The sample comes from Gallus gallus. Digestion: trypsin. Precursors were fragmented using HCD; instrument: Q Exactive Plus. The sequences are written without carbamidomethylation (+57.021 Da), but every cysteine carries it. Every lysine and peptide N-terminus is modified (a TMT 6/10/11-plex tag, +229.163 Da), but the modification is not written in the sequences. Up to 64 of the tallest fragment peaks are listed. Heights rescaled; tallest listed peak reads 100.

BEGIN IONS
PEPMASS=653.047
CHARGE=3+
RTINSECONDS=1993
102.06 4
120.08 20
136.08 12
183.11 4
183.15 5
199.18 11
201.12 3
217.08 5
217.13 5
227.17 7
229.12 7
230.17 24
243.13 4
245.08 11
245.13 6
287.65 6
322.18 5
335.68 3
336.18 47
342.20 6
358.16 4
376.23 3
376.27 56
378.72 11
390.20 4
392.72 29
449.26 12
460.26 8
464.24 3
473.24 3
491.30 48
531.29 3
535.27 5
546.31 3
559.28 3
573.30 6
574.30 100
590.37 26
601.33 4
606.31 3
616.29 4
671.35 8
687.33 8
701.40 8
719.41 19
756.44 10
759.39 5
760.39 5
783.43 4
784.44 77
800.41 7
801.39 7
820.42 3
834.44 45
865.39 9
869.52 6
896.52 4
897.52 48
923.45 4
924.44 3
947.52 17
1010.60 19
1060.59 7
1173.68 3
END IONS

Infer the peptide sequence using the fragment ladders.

With a charge of 3+, the precursor at m/z 653.047 amounts to 1956.119 Da as a neutral molecule.

y series read C-terminus first; origin at water plus a proton (19.018):
y1 376.27: +357.25 = K(+229.16)
y2 491.30: +115.03 = D
y3 590.37: +99.07 = V
y4 719.41: +129.04 = E
y5 834.44: +115.03 = D
y6 947.52: +113.08 = L/I
y8 1173.68: +226.16 = possibly L/I + L/I
Step from the last y ion to MH+: 783.45 = a gap of unknown composition

b ladder (N-terminus first), start = proton (1.007):
b2 460.26: +459.25 = possibly E + T, or M + V, after taking off the terminal +229.16 (order not shown)
b3 574.30: +114.04 = N
b4 671.35: +97.05 = P
b5 784.44: +113.09 = L/I
b6 897.52: +113.08 = L/I
b7 1010.60: +113.08 = L/I

So far the sequence reads [459.25 Da]NPLLLLDEVDK, with masses in place of the unread parts. L stands for leucine or isoleucine, which have the same mass.

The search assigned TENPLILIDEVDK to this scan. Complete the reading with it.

459.25 = (+229.16)-TE (calculated 459.253)
Its calculated mass is 1956.119 Da, and the precursor gives 1956.119.

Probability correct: 99%
Fragment annotation:
376.27  y1 +K
491.30  y2 +D
590.37  y3 +V
719.41  y4 +E
834.44  y5 +D
947.52  y6 +I
1173.68  y8 +IL
460.26  b2 +TE
574.30  b3 +N
671.35  b4 +P
784.44  b5 +L
897.52  b6 +I
1010.60  b7 +L
701.40  y4-H2O
546.31  a3
756.44  a5
869.52  a6
199.18  internal-LI-CO
201.12  internal-ID-CO
217.08  internal-DE-CO
227.17  internal-LI
229.12  internal-ID
245.08  internal-DE
342.20  internal-LID
358.16  internal-IDE
102.06  imm E
230.17  whole tag